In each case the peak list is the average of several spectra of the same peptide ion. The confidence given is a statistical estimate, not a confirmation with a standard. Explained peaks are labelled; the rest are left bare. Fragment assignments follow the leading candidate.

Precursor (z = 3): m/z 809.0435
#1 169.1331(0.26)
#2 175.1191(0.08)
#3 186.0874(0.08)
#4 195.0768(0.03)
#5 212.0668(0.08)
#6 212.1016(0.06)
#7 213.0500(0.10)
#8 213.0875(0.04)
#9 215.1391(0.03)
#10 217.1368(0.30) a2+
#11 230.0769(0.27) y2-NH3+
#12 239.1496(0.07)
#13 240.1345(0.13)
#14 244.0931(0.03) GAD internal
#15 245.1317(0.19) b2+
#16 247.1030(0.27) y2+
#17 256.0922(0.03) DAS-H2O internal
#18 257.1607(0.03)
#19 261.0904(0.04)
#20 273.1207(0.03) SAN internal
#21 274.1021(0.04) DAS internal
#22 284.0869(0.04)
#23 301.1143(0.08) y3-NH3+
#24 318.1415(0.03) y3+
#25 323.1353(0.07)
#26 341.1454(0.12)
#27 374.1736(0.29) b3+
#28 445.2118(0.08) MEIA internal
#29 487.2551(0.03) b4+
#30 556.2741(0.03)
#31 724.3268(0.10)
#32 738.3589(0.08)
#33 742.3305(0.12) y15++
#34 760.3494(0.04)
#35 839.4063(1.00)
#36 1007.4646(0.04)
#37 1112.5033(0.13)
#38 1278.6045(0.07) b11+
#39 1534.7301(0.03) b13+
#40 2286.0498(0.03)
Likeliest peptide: LMEIAQQQHAQQQTAGADASANN
Reliability: high, 90%
Chemical formula: C97H157N33O38S; Calculated mass: 2424.1088 Da; Intensity explained: 41%; Bonds covered: 8 of 22; Protein: Chaperone protein DnaK (dnaK, P0A6Y8); Location: 598-620; Order not shown by the fragments: L1-M2, A5-Q8, H9-Q11, T14-S20

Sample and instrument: The sample was taken from Escherichia coli. Precursors were fragmented using HCD.